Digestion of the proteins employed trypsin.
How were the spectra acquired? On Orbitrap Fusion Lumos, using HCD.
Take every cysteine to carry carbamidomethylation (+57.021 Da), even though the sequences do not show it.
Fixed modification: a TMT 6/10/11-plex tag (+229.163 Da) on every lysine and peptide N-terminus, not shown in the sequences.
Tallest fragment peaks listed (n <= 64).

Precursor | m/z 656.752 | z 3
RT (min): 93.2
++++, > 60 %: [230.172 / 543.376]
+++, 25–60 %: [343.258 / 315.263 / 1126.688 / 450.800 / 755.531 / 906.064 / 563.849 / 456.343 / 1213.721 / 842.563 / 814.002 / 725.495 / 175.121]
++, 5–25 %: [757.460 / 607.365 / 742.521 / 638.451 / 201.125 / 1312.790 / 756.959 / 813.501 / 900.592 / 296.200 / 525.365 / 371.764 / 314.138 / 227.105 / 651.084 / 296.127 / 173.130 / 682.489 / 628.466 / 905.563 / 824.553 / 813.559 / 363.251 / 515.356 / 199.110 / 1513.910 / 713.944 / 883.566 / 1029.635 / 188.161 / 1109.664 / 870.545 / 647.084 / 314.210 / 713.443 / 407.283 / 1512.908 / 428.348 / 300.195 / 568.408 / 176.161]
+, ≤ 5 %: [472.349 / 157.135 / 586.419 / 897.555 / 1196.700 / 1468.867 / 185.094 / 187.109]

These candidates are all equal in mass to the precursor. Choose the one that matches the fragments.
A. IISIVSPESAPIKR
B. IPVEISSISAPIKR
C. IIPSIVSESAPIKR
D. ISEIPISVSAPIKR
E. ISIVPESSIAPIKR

A: IISIVSPESAPIKR. b and y ions with a match: 22 for A, 10 for B, 14 for C, 10 for D and 10 for E.

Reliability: 0.99
Explained peaks:
| m/z | ion |
|---|---|
| 175.12 | y_1 |
| 742.52 | y_4 |
| 371.76 | y_4 2+ |
| 813.56 | y_5 |
| 407.28 | y_5 2+ |
| 900.59 | y_6 |
| 450.80 | y_6 2+ |
| 1029.64 | y_7 |
| 1126.69 | y_8 |
| 563.85 | y_8 2+ |
| 1213.72 | y_9 |
| 607.37 | y_9 2+ |
| 1312.79 | y_10 |
| 713.44 | y_11 2+ |
| 1512.91 | y_12 |
| 756.96 | y_12 2+ |
| 813.50 | y_13 2+ |
| 343.26 | b_1 |
| 456.34 | b_2 |
| 543.38 | b_3 |
| 755.53 | b_5 |
| 842.56 | b_6 |
| 515.36 | y_2-NH3 |
| 725.50 | y_4-NH3 |
| 363.25 | y_4-NH3 2+ |
| 883.57 | y_6-NH3 |
| 1109.66 | y_8-NH3 |
| 1196.70 | y_9-NH3 |
| 525.37 | b_3-H2O |
| 638.45 | b_4-H2O |
| 824.55 | b_6-H2O |
| 315.26 | a_1 |
| 428.35 | a_2 |
| 651.08 | p-NH3 3+ |
| 173.13 | IS-CO internal |
| 185.09 | SP internal |
| 187.11 | VS internal |
| 199.11 | PE-CO internal |
| 201.13 | IS internal |
| 227.11 | PE internal |
| 296.13 | SPE-H2O internal |
| 296.20 | ISI-H2O internal |
| 300.20 | SIV internal |
| 314.14 | SPE internal |
| 314.21 | ISI internal |
| 568.41 | PIK internal |
| 230.17 | tag ion |
| 713.94 | y_11 2+ 13C |
| 757.46 | y_12 2+ 13C |
| 814.00 | y_13 2+ 13C |
| 1513.91 | y_12 13C |